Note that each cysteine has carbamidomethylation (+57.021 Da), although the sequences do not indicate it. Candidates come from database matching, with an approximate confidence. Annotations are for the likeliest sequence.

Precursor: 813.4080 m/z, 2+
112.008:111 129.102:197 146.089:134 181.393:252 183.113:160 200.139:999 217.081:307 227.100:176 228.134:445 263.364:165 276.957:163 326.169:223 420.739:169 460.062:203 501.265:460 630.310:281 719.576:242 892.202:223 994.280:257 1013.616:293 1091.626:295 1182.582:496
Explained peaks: a2 at 200.139 | b11 at 1182.582 | y5 at 501.265 | b2 at 228.134 | internal DT at 217.081 | y6 at 630.310 | internal PDI at 326.169 | y1-18 at 129.102
Candidates, best first: {"NLDTPDINIEGPEAK": 0.90}
Precursor error: +4.3 ppm | From protein: AHNAK nucleoprotein (Ahnak, E9Q616) | Taxon: Mus musculus | Neutral mass: 1624.801 Da | Order not fixed by the main ion series: N1-L2, D3-I9, P12-K15

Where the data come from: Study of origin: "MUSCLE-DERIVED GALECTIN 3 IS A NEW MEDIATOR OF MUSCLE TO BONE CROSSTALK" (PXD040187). The sample was sourced from Mus musculus. Protease: trypsin. Mass spectrometer: Q Exactive.